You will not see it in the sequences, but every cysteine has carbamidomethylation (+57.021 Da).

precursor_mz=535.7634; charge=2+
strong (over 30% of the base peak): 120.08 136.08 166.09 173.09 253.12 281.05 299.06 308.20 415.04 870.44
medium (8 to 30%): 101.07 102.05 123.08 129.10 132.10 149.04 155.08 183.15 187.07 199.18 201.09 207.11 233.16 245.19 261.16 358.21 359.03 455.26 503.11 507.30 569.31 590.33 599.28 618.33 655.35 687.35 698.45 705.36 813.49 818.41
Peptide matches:
* AEPPIFYSF, 0.95
Modifications: none
Molecular formula: C54H71N9O14
Error: +0.2 ppm
Matched intensity: 53%
Precursor neutral mass: 1069.512 Da
Cleavage: one end was not made by the enzyme
Residues whose order the peaks leave open: A1-E2, P3-F6
Assignments: 102.05 is Imm-E; 120.08 is Imm-F; 136.08 is Imm-Y; 166.09 is y1; 173.09 is a2; 201.09 is b2; 253.12 is y2; 308.20 is internal-PPI; 358.21 is internal-PIF; 455.26 is internal-PPIF; 618.33 is internal-PPIFY; 655.35 is b6; 705.36 is internal-PPIFYS; 818.41 is b7; 870.44 is y7

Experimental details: Organism(s): Nicotiana benthamiana. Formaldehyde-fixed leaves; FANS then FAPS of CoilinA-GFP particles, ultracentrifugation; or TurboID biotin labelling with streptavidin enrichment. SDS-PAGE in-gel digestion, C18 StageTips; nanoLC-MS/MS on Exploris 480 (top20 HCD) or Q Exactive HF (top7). Sample details: material: leaf nuclear fractions and isolated Cajal bodies; extract: fluorescence-activated sorted nuclei and particles, crosslink reversed; method: label-free, Orbitrap Exploris 480, top20 HCD; pooled peak list. Cleavage enzyme: trypsin. These are deconvoluted peaks, so an ion of higher charge, the precursor included, can appear at its 1+ m/z.